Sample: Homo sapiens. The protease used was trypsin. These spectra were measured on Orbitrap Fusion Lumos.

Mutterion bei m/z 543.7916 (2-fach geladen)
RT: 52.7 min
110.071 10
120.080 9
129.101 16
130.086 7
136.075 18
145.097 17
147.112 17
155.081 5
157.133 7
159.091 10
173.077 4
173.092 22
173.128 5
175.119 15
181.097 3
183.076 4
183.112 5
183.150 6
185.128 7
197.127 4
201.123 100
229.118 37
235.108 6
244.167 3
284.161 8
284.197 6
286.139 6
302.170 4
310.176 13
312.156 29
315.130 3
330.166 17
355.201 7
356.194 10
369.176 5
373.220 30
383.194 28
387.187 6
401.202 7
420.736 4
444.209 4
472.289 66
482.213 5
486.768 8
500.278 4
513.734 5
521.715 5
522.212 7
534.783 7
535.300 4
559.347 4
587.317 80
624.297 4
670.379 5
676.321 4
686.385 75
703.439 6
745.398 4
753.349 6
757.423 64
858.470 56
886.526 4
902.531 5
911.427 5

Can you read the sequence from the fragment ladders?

The precursor has m/z 543.7916 and charge 2+, which gives a neutral mass of 1085.569 Da.

y ladder from the C-terminus, baseline water + proton = 19.018:
y1 175.119: +156.101 = R
y3 373.220: +198.101 = tentatively P + T, order unknown
y4 472.289: +99.069 = V
y5 587.317: +115.028 = D
y6 686.385: +99.068 = V
y7 757.423: +71.038 = A
y8 858.470: +101.047 = T
From the final y ion to the full peptide (MH+): 228.11 = tentatively D + L/I, or E + V, or M + P, order unknown

b ladder (N-terminus first), start = proton (1.007):
b2 229.118: +228.111 = tentatively D + L/I, or E + V, or M + P, order unknown
b3 330.166: +101.048 = T
b4 401.202: +71.036 = A
b5 500.278: +99.076 = V

Reading, N- to C-terminus: <228.111>TAVDV<198.101>R (unresolved stretches are given as masses).

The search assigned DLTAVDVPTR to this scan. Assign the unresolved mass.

The gap of 228.111 is DL, calculated 228.111.
The gap of 198.101 is PT, calculated 198.100.
Whole peptide: calculated 1085.572 Da, measured 1085.569.

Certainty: very high, 99%
Identified fragments: 175.12 = y1; 373.22 = y3; 472.29 = y4; 587.32 = y5; 686.39 = y6; 757.42 = y7; 858.47 = y8; 229.12 = b2; 330.17 = b3; 401.20 = b4; 500.28 = b5; 356.19 = y3-NH3; 420.74 = y8-H2O++; 312.16 = b3-H2O; 383.19 = b4-H2O; 201.12 = a2; 302.17 = a3; 534.78 = prec-H2O++; 145.10 = int(TA-CO); 155.08 = int(TA-H2O); 173.09 = int(TA); 197.13 = int(VP); 286.14 = int(AVD); 387.19 = int(TAVD)